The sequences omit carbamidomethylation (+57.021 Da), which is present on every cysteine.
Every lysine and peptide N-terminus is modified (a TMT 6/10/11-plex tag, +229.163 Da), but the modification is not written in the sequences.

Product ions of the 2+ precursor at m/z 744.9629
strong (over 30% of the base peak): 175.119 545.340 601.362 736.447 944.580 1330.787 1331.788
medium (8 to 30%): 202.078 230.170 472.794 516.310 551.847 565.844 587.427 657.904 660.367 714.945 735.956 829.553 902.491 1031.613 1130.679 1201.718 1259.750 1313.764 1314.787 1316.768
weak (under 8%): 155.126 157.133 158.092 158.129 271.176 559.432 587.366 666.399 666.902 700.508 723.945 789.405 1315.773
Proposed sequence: KIEDSVAIR
Assignment confidence: 0.99
Modifications: only the fixed ones
Formula: C60[13C]8H119N15[15N]2O19
Theoretical neutral mass: 1487.9077 Da
Precursor mass error: +2.4 ppm
Explained intensity: 70%
Cleavages seen: 8 of 8
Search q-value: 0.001
Order not fixed by the main ion series: none
Assignments: {"158.092": "y1-NH3", "175.119": "y1", "230.170": "tag ion", "271.176": "y2-NH3", "472.794": "b4++", "516.310": "b5++", "545.340": "y5", "559.432": "a1", "565.844": "b6++", "587.427": "b1", "601.362": "b7++", "657.904": "b8++", "660.367": "y6", "700.508": "b2", "735.956": "parent-H2O++", "736.447": "parent-NH3++", "789.405": "y7", "829.553": "b3", "902.491": "y8", "944.580": "b4", "1031.613": "b5", "1130.679": "b6", "1201.718": "b7"}

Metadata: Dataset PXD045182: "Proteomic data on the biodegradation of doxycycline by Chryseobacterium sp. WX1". The specimen is from Chryseobacterium sp. P567. Conditions of this sample: strain: WX1; material: cells; time: 24 h; medium: doxycycline degradation medium. The sample was digested using trypsin. Instrument used: Orbitrap Exploris 480. Fragmentation used: HCD.